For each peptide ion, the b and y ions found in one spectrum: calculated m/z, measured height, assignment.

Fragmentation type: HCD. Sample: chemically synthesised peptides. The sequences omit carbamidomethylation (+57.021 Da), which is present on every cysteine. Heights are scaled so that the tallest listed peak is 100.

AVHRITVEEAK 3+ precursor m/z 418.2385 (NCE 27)
147.113 12 y1
171.113 7 b2
218.150 22 y2
232.640 3 b4 2+
289.182 2 b5 2+
308.172 2 b3
339.706 5 b6 2+
347.193 3 y3
389.240 3 b7 2+
395.221 1 y7 2+
453.761 8 b8 2+
464.273 4 b4
473.272 9 y8 2+
476.235 6 y4
518.283 9 b9 2+
541.801 100 y9 2+
575.304 4 y5
577.357 1 b5
591.336 10 y10 2+
676.351 4 y6
678.405 3 b6
777.473 2 b7
789.435 2 y7
906.516 3 b8
1035.558 2 b9

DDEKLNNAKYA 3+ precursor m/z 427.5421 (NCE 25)
226.629 3 y4 2+
231.061 69 b2
253.118 72 y2
283.650 10 y5 2+
358.167 4 b6 2+
360.104 7 b3
381.213 61 y3
415.188 4 b7 2+
452.250 64 y4
461.261 48 y8 2+
488.199 5 b4
525.783 100 y9 2+
566.293 40 y5
583.296 56 y10 2+
596.286 6 b10 2+
601.283 19 b5
680.336 18 y6
715.326 12 b6
793.420 14 y7
900.406 4 b8

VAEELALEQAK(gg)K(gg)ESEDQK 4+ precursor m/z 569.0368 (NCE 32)
147.113 41 y1
171.113 85 b2
275.171 83 y2
300.155 20 b3
390.198 42 y3
429.198 33 b4
489.230 15 y7 2+
519.241 16 y4
542.282 37 b5
554.276 14 y12 3+
606.273 100 y5
610.299 68 y8 2+
613.319 77 b6
645.818 96 y9 2+
709.847 37 y10 2+
726.403 17 b7
735.316 90 y6
774.368 74 y11 2+
830.910 71 y12 2+
866.429 67 y13 2+
922.971 21 y14 2+
977.453 91 y7
987.492 12 y15 2+
1219.591 29 y8
1290.628 27 y9

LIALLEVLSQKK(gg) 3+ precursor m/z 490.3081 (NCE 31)
227.175 67 b2
261.156 14 y1
298.213 40 b3
389.251 29 y2
411.297 9 b4
517.309 12 y3
524.381 11 b5
529.814 13 y8 2+
604.341 100 y4
621.874 19 y10 2+
653.423 16 b6
717.425 75 y5
752.492 16 b7
816.494 39 y6
945.536 36 y7
1058.620 17 y8

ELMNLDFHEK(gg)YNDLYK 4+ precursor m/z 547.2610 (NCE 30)
147.113 31 y1
243.134 17 b2
310.176 37 y2
423.260 23 y3
490.905 3 y10 3+
566.942 15 y12 3+
604.957 5 y13 3+
648.637 5 y14 3+
652.330 22 y5
662.320 29 y9 2+
735.854 55 y10 2+
793.368 100 y11 2+
815.393 25 y6
849.910 58 y12 2+
906.931 49 y13 2+
972.451 4 y14 2+
1057.531 6 y7
1186.574 6 y8

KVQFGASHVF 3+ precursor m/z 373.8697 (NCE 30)
166.086 25 y1
178.618 4 b3 2+
228.171 15 b2
245.126 1 y4 2+
265.155 5 y2
309.156 2 y6 2+
356.229 100 b3
382.690 2 y7 2+
402.214 18 y3
428.227 1 b8 2+
477.761 2 b9 2+
489.246 43 y4
503.298 21 b4
560.283 26 y5
617.304 36 y6
718.388 2 b7
764.373 1 y7

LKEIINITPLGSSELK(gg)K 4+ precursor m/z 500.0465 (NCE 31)
147.113 6 y1
242.186 6 b2
356.224 11 b6 2+
358.205 6 y9 3+
359.708 1 y5 2+
371.229 6 b3
389.251 13 y2
391.887 2 y10 3+
403.224 2 y6 2+
412.766 4 b7 2+
431.735 2 y7 2+
463.289 11 b8 2+
484.313 8 b4
488.277 4 y8 2+
502.335 11 y3
536.803 100 y9 2+
587.327 17 y10 2+
597.397 8 b5
631.377 5 y4
711.440 33 b6
718.409 9 y5
748.422 4 b14 2+
805.441 9 y6
824.524 18 b7
862.463 49 y7
925.572 3 b8
975.547 17 y8
1072.600 3 y9

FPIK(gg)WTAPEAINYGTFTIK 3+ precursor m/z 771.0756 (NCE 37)
147.113 71 y1
245.128 35 b2
260.197 29 y2
358.213 13 b3
361.245 54 y3
508.313 30 y4
600.350 34 b4
609.361 24 y5
666.382 100 y6
786.430 24 b5
829.445 92 y7
887.477 22 b6
943.488 100 y8
958.515 63 b7
1056.572 28 y9
1127.609 24 y10
1255.647 23 b10
1256.652 22 y11
1353.705 13 y12

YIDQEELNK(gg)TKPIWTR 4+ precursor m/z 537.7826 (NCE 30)
175.119 5 y1
276.167 4 y2
277.155 21 b2
336.695 17 y5 2+
392.182 8 b3
400.742 5 y6 2+
419.907 2 y9 3+
451.266 5 y7 2+
457.602 4 y10 3+
462.246 18 y3
520.240 5 b4
572.335 17 y8 2+
575.330 7 y4
586.316 5 y13 3+
624.659 23 y14 3+
624.988 21 b14 3+
629.357 64 y9 2+
649.283 8 b5
662.353 7 y15 3+
672.383 71 y5
685.899 60 y10 2+
750.420 56 y11 2+
778.325 8 b6
800.478 7 y6
814.941 100 y12 2+
878.971 9 y13 2+
901.525 9 y7
936.484 19 y14 2+
936.978 17 b14 2+

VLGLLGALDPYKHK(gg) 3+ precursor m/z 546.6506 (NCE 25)
213.160 13 b2
261.156 1 y1
270.181 5 b3
383.265 4 b4
393.716 3 y5 2+
398.215 1 y2
496.349 2 b5
543.291 1 y8 2+
571.801 19 y9 2+
628.343 22 y10 2+
684.885 5 y11 2+
713.396 100 y12 2+
769.938 18 y13 2+
786.426 6 y5
901.453 2 y6
1014.537 1 y7

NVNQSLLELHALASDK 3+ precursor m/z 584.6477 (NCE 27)
147.113 4 y1
214.119 41 b2
262.140 3 y2
328.162 5 b3
349.172 6 y3
371.198 3 y7 2+
420.209 6 y4
427.740 5 y8 2+
456.220 3 b4
492.261 5 y9 2+
533.293 4 y5
548.803 12 y10 2+
604.330 8 y6
605.346 12 y11 2+
648.862 31 y12 2+
712.891 15 y13 2+
741.389 10 y7
769.912 100 y14 2+
819.446 2 y15 2+
854.473 6 y8
983.516 8 y9
1096.600 8 y10
1209.684 3 y11
1296.716 7 y12

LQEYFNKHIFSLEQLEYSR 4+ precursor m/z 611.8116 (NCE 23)
175.119 7 y1
242.150 7 b2
262.151 14 y2
334.174 14 y5 2+
425.214 71 y3
550.616 21 b13 3+
554.257 100 y4
587.306 7 b9 2+
593.302 36 b14 3+
630.996 7 b15 3+
667.341 57 y5
704.356 14 b11 2+
760.898 21 b12 2+
761.388 21 y12 2+
795.400 14 y6
825.436 79 y13 2+
889.449 100 b14 2+
945.991 14 b15 2+

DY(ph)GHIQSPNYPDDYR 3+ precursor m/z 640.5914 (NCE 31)
175.119 9 y1
333.148 34 y5 2+
338.182 46 y2
359.064 2 b2
397.647 3 b6 2+
414.680 3 y6 2+
453.209 18 y3
520.228 2 y8 2+
546.711 7 b9 2+
553.144 17 b4
568.236 19 y4
628.243 3 b10 2+
665.289 100 y5
666.228 9 b5
794.287 18 b6
828.352 13 y6
881.319 18 b7
942.395 8 y7
1039.448 3 y8
1092.415 29 b9
1255.478 2 b10

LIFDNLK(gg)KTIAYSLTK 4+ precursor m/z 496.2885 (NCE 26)
147.113 4 y1
181.126 1 y3 2+
224.642 3 y4 2+
227.175 27 b2
248.160 7 y2
306.174 6 y5 2+
341.692 3 y6 2+
361.245 5 y3
374.244 1 b3
398.234 2 y7 2+
448.277 26 y4
448.758 1 y8 2+
457.938 1 b11 3+
460.613 1 y11 3+
489.271 1 b4
498.628 1 y12 3+
512.805 4 y9 2+
536.970 1 y13 3+
585.993 100 y14 3+
594.343 6 b9 2+
603.314 7 b5
611.340 31 y5
623.688 24 y15 3+
633.874 19 y10 2+
650.885 1 b10 2+
682.377 46 y6
686.403 3 b11 2+
690.417 7 y11 2+
747.438 18 y12 2+
795.461 9 y7
804.951 26 y13 2+
811.451 1 b13 2+
878.486 10 y14 2+
896.509 5 y8